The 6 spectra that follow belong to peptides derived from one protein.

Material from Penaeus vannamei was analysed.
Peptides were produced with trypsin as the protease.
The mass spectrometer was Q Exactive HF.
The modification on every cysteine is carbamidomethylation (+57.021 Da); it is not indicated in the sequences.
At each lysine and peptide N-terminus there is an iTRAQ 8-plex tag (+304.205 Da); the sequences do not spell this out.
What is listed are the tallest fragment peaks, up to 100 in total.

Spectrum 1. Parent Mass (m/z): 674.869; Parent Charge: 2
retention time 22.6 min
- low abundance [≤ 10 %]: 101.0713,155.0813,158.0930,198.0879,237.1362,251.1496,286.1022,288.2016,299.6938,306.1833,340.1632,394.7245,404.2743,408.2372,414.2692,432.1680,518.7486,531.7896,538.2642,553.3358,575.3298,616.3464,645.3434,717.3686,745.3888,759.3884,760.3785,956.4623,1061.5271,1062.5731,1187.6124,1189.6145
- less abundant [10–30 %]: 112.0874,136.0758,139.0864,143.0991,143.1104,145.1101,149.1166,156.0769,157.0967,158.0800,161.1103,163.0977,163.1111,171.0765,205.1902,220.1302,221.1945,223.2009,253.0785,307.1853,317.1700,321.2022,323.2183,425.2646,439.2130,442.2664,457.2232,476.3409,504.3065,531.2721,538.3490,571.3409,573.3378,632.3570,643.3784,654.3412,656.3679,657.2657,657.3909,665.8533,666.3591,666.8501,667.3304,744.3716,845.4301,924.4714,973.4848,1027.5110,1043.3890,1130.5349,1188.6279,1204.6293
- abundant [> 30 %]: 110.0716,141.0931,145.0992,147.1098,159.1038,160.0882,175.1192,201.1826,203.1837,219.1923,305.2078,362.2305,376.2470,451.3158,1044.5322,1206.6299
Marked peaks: 175.1192 y1 +R | 288.2016 y2 +L | 425.2646 y3 +H | 717.3686 y5 +YE | 845.4301 y6 +Q | 973.4848 y7 +Q | 376.2470 b1 +A | 504.3065 b2 +Q | 632.3570 b3 +Q | 924.4714 b5 +YE | 1061.5271 b6 +H | 531.2721 b6²⁺ | 158.0930 y1-NH3 | 408.2372 y3-NH3 | 956.4623 y7-NH3 | 665.8533 p-H2O²⁺ | 666.3591 p-NH3²⁺ | 101.0713 imm(Q) | 110.0716 imm(H) | 112.0874 imm(R-NH3) | 136.0758 imm(Y)
Match: AQQYEHLR
Confidence: 99%

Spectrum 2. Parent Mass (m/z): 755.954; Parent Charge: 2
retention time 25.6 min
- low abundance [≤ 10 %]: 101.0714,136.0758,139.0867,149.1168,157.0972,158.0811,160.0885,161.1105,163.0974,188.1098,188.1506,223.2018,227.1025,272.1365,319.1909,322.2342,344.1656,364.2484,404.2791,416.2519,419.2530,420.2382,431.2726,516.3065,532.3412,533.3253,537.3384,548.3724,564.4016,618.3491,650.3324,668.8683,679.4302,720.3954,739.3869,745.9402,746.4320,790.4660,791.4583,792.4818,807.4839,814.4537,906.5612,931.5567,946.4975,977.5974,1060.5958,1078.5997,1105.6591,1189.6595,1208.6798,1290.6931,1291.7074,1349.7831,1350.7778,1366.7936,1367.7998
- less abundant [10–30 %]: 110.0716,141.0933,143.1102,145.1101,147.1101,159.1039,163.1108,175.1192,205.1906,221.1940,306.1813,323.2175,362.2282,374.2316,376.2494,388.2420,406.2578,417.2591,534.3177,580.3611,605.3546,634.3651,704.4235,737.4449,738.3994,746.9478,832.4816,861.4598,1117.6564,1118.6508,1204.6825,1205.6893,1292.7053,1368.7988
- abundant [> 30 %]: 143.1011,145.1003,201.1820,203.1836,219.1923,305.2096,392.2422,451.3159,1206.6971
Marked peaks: 451.3159 y1 +K | 580.3611 y2 +E | 679.4302 y3 +V | 807.4839 y4 +Q | 906.5612 y5 +V | 977.5974 y6 +A | 1105.6591 y7 +Q | 406.2578 b1 +T | 534.3177 b2 +Q | 605.3546 b3 +A | 704.4235 b4 +V | 832.4816 b5 +Q | 931.5567 b6 +V | 1060.5958 b7 +E | 790.4660 y4-NH3 | 516.3065 b2-H2O | 746.9478 p-H2O²⁺ | 101.0714 imm(Q)
Match: TQAVQVEK
Confidence: 99%

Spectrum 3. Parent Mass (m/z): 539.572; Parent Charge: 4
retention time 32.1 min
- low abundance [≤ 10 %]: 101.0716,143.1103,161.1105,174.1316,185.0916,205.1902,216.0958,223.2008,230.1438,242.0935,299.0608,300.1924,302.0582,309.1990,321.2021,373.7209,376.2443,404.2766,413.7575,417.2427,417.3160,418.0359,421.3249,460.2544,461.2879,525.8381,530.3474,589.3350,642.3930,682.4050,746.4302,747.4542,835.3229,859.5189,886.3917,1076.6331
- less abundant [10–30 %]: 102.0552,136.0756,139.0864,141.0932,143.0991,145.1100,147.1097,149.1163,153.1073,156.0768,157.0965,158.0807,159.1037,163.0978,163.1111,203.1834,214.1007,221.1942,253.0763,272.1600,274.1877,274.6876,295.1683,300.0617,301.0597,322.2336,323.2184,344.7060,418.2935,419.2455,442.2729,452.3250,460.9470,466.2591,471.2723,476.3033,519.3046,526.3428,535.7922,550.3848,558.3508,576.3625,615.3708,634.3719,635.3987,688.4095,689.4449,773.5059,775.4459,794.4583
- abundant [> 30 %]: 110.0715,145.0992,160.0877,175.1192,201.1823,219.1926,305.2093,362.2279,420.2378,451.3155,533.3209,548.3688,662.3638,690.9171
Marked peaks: 451.3155 y1 +K | 548.3688 y2 +P | 274.6876 y2²⁺ | 635.3987 y3 +S | 642.3930 y6²⁺ +SKE | 690.9171 y7²⁺ +P | 460.9470 y7³⁺ | 747.4542 y8²⁺ +L | 420.2378 b1 +D | 533.3209 b2 +L | 662.3638 b3 +E | 775.4459 b4 +L | 309.1990 y3-H2O²⁺ | 746.4302 y4-H2O | 373.7209 y4-H2O²⁺ | 682.4050 y7-NH3²⁺ | 859.5189 y10-H2O²⁺ | 634.3719 a3 | 102.0552 imm(E) | 305.2093 cleaved tag
Match: DLELPSKESPK
Confidence: 99%

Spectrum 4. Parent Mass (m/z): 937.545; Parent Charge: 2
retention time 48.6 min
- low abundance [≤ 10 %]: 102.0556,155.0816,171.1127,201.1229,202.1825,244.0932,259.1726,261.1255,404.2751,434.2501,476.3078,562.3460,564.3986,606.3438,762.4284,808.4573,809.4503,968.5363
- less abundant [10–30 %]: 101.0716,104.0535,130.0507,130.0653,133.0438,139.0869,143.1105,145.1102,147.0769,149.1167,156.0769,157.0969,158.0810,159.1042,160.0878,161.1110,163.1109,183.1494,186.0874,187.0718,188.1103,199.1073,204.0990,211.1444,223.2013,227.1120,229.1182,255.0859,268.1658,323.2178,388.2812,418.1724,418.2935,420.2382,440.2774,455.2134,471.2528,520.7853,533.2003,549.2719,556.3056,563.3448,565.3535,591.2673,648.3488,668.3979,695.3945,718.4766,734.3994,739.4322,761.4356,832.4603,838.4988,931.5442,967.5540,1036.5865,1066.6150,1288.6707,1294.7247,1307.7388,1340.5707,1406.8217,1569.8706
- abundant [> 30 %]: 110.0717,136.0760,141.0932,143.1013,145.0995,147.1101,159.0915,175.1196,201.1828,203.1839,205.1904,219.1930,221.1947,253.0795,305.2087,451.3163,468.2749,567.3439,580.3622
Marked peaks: 451.3163 y1 +K | 580.3622 y2 +E | 695.3945 y3 +D | 808.4573 y4 +L | 1036.5865 y6 +EV | 1307.7388 y9 +TAV | 1406.8217 y10 +V | 468.2749 b1 +Y | 567.3439 b2 +V | 668.3979 b3 +T | 739.4322 b4 +A | 838.4988 b5 +V | 967.5540 b6 +E | 1066.6150 b7 +V | 1294.7247 b9 +LD | 562.3460 y2-H2O | 563.3448 y2-NH3 | 440.2774 a1 | 102.0556 imm(E) | 136.0760 imm(Y)
Match: YVTAVEVLDEK
Confidence: 99%

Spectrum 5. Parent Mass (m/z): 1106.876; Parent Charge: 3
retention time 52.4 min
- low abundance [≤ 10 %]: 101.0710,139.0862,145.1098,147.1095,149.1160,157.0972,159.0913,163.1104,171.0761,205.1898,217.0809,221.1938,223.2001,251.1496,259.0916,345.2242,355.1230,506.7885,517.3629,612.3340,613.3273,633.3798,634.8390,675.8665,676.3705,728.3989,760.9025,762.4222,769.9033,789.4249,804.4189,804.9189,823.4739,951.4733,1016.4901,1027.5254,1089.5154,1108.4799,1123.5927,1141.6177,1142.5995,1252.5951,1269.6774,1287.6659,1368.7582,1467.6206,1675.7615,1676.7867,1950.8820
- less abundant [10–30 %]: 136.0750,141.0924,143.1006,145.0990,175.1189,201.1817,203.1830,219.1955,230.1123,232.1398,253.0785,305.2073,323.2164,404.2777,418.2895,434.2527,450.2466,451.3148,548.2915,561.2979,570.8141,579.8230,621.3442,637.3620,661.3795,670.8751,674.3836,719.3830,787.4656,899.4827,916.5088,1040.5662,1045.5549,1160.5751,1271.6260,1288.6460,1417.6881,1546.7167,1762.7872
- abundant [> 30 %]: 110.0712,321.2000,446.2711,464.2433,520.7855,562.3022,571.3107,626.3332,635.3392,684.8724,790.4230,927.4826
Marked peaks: 175.1189 y1 +R | 232.1398 y2 +G | 345.2242 y3 +L | 446.2711 y4 +T | 561.2979 y5 +D | 674.3836 y6 +L | 787.4656 y7 +L | 916.5088 y8 +E | 1045.5549 y9 +E | 1160.5751 y10 +D | 1288.6460 y11 +Q | 1417.6881 y12 +E | 1546.7167 y13 +E | 1675.7615 y14 +E | 1762.7872 y15 +S | 1950.8820 y17 +ST | 1089.5154 y19²⁺ +QV | 434.2527 b1 +E | 548.2915 b2 +N | 661.3795 b3 +L | 790.4230 b4 +E | 927.4826 b5 +H | 464.2433 b5²⁺ | 1040.5662 b6 +L | 520.7855 b6²⁺ | 1141.6177 b7 +T | 571.3107 b7²⁺ | 1269.6774 b8 +Q | 635.3392 b8²⁺ | 1368.7582 b9 +V | 684.8724 b9²⁺ | 728.3989 b10²⁺ +S | 951.4733 b14²⁺ | 899.4827 y8-NH3 | 450.2466 y8-NH3²⁺ | 1027.5254 y9-H2O | 1271.6260 y11-NH3 | 1123.5927 b7-H2O | 562.3022 b7-H2O²⁺ | 626.3332 b8-H2O²⁺ | 675.8665 b9-H2O²⁺ | 676.3705 b9-NH3²⁺ | 719.3830 b10-H2O²⁺ | 769.9033 b11-H2O²⁺ | 633.3798 a3 | 217.0809 int SE | 230.1123 int TQ | 251.1496 int HL | 259.0916 int EE | 101.0710 imm(Q) | 110.0712 imm(H)
Match: ENLEHLTQVSTSEEEQDEELLDTLGR
Confidence: 99%

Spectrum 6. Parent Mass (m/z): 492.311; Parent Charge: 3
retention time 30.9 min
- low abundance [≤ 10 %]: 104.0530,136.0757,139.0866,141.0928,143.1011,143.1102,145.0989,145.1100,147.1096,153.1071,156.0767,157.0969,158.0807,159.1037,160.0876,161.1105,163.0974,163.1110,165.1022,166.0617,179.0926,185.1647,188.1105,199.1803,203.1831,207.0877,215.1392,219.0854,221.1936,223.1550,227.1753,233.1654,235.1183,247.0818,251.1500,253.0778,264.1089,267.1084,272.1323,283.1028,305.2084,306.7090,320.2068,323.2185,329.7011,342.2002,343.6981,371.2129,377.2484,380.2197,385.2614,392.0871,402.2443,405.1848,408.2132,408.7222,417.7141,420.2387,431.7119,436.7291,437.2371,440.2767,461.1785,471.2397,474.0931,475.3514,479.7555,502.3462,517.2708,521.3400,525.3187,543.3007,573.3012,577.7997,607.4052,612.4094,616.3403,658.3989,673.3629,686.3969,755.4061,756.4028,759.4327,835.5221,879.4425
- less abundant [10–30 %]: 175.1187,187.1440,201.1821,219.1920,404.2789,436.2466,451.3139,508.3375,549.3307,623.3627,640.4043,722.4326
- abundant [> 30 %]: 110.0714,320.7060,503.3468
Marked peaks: 451.3139 y1 +K | 508.3375 y2 +G | 623.3627 y3 +D | 722.4326 y4 +V | 835.5221 y5 +I | 404.2789 b1 +V | 503.3468 b2 +V | 640.4043 b3 +H | 320.7060 b3²⁺ | 377.2484 b4²⁺ +I | 475.3514 a2 | 612.4094 a3 | 223.1550 int HI-CO | 251.1500 int HI | 110.0714 imm(H) | 305.2084 cleaved tag
Match: VVHIVDGK
Confidence: 99%

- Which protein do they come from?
  KASH domain-containing protein (C7M84_000350, A0A423TWS3).